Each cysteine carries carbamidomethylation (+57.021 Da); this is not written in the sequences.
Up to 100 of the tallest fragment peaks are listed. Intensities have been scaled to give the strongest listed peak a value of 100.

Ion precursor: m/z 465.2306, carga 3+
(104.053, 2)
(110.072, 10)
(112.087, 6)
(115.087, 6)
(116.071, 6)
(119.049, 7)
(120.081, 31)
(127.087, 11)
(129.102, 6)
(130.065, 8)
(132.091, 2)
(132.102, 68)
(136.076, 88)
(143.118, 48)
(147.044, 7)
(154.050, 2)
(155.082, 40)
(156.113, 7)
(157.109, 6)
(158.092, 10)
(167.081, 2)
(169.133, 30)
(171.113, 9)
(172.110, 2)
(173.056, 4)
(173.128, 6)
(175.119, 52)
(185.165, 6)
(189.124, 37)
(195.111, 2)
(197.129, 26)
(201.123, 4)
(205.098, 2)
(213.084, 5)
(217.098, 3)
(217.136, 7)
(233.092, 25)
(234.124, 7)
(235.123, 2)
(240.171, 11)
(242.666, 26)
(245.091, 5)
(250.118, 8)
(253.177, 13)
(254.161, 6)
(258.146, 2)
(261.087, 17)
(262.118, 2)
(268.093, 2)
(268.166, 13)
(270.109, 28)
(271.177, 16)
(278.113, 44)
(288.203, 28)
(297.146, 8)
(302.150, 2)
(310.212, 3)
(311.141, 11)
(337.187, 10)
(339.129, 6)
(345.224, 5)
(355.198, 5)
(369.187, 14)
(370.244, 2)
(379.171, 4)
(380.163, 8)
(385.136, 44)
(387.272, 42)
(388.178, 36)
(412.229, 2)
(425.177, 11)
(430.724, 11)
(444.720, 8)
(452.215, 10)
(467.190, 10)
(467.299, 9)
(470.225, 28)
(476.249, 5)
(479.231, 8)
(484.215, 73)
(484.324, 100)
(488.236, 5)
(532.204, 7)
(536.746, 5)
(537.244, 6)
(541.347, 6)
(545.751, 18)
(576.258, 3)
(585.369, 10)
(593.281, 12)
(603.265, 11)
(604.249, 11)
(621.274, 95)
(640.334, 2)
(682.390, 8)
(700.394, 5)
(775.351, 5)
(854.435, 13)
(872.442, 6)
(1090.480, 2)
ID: YNFPGDDTPVIR [almost certain]
Elemental formula: C63H92N16O20
Explained intensity: 40%
Measured neutral mass: 1392.670 Da
Order taken from the database: Y1-N2, G5-D6
Fragment annotation:
  175.119 y1
  288.203 y2
  387.272 y3
  484.324 y4
  242.666 y4(2+)
  585.369 y5
  700.394 y6
  872.442 y8
  278.113 b2
  425.177 b3
  157.109 y1-H2O
  158.092 y1-NH3
  271.177 y2-NH3
  370.244 y3-NH3
  467.299 y4-NH3
  682.390 y6-H2O
  854.435 y8-H2O
  476.249 y9-H2O(2+)
  261.087 b2-NH3
  250.118 a2
  270.109 PGD internal
  302.150 FPG internal
  310.212 PVI internal
  385.136 PGDD internal
  112.087 R-NH3 immonium
  120.081 F immonium
  136.076 Y immonium

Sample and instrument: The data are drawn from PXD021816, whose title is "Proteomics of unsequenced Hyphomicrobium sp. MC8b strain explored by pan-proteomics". This one is from Hyphomicrobium sp. MC8b. The protein sample was treated with trypsin for digestion. MS used: Q Exactive HF.